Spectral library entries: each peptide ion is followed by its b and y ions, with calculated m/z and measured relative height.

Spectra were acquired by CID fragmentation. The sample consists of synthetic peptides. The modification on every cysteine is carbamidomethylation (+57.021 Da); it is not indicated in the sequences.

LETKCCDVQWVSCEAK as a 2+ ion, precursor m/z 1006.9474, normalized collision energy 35
- 885.884 (100) "y14++",
- 594.255 (42) "y5",
- 1541.618 (35) "y12",
- 879.403 (35) "y7",
- 1106.530 (29) "y9",
- 1419.640 (29) "b11",
- 1381.588 (20) "y11",
- 693.324 (20) "y6",
- 907.365 (19) "b7",
- 835.360 (15) "y13++",
- 1134.492 (14) "b9",
- 1320.571 (12) "b10",
- 1221.557 (11) "y10",
- 632.307 (8) "b5",
- 507.223 (7) "y4",
- 950.405 (6) "y15++",
- 1795.745 (5) "b14",
- 1506.672 (4) "b12",
- 792.338 (4) "b6",
- 771.313 (3) "y12++",
- 933.895 (3) "b15++",
- 1666.702 (2) "b13",
- 898.376 (2) "b14++",
- 472.277 (1) "b4",
- 1669.713 (1) "y13",
- 1866.782 (1) "b15",
- 347.193 (1) "y3",
- 1770.761 (1) "y14",
- 753.839 (1) "b12++",
- 344.182 (1) "b3",
- 504.234 (1) "y8++",
- 691.297 (1) "y11++",
- 611.282 (1) "y10++"

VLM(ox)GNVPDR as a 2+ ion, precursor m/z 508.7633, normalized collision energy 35
- 387.199 (100) "y3",
- 657.331 (69) "y6",
- 804.367 (66) "y7",
- 630.328 (39) "b6",
- 459.229 (30) "y8++",
- 486.267 (21) "y4",
- 213.160 (14) "b2",
- 360.195 (14) "b3",
- 600.310 (9) "y5",
- 531.260 (7) "b5",
- 175.119 (5) "y1",
- 842.408 (4) "b8",
- 417.217 (3) "b4",
- 290.146 (2) "y2",
- 917.451 (1) "y8",
- 727.381 (1) "b7",
- 243.637 (1) "y4++",
- 300.659 (1) "y5++",
- 329.169 (1) "y6++"

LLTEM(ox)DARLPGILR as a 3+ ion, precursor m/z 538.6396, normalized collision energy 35
- 694.372 (100) "y12++",
- 448.295 (32) "y8++",
- 530.279 (7) "b9++",
- 227.175 (6) "b2",
- 457.266 (6) "b4",
- 643.848 (6) "y11++",
- 555.361 (5) "y5",
- 750.914 (4) "y13++",
- 719.328 (3) "b6",
- 473.737 (3) "b8++",
- 579.327 (2) "y10++",
- 720.400 (2) "b13++",
- 278.184 (2) "y5++",
- 458.309 (2) "y4",
- 328.223 (2) "b3",
- 505.809 (1) "y9++",
- 412.777 (1) "y7++",
- 668.445 (1) "y6",
- 663.858 (1) "b12++",
- 401.287 (1) "y3",
- 946.466 (1) "b8",
- 604.301 (1) "b5",
- 1059.550 (1) "b9",
- 175.119 (1) "y1",
- 607.316 (1) "b11++",
- 334.726 (1) "y6++",
- 895.584 (1) "y8",
- 288.203 (1) "y2",
- 201.147 (1) "y3++",
- 790.365 (1) "b7",
- 824.547 (1) "y7"